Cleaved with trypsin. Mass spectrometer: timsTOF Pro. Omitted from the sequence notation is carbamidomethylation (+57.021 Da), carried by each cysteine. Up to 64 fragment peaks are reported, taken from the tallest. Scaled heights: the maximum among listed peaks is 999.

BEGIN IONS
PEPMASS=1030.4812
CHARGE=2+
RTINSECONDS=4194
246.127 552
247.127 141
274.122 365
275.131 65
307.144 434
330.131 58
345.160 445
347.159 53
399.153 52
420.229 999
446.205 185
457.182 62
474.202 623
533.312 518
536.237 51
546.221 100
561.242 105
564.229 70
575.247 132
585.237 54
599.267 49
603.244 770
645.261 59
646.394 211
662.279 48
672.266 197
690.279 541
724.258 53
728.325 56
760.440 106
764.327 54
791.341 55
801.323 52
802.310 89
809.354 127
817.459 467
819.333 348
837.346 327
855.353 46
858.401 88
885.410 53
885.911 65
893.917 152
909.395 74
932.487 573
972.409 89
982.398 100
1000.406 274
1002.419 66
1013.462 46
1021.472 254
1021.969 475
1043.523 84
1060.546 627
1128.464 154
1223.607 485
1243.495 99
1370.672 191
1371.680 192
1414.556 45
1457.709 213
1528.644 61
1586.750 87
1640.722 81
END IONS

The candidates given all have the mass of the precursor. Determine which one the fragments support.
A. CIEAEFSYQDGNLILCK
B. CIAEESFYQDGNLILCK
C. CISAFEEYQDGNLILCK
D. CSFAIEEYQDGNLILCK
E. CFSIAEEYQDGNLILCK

Answer: B
The matched b and y ions number 21 for A, 25 for B, 17 for C, 15 for D and 15 for E.

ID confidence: high
Annotation: 307.144: y(2), 420.229: y(3), 533.312: y(4), 646.394: y(5), 760.440: y(6), 817.459: y(7), 932.487: y(8), 1060.546: y(9), 1223.607: y(10), 1370.672: y(11), 1457.709: y(12), 1586.750: y(13), 858.401: y(14) 2+, 893.917: y(15) 2+, 274.122: b(2), 345.160: b(3), 474.202: b(4), 603.244: b(5), 690.279: b(6), 837.346: b(7), 1000.406: b(8), 1128.464: b(9), 1243.495: b(10), 1414.556: b(12), 1640.722: b(14), 1043.523: y(9)-NH3, 885.410: y(15)-NH3 2+, 585.237: b(5)-H2O, 672.266: b(6)-H2O, 819.333: b(7)-H2O, 982.398: b(8)-H2O, 246.127: a(2), 446.205: a(4), 575.247: a(5), 662.279: a(6), 809.354: a(7), 972.409: a(8), 1021.472: parent-H2O 2+, 1021.969: parent-NH3 2+, 330.131: internal-AEE, 885.911: y(15)-NH3 2+ M+1, 1371.680: y(11) M+1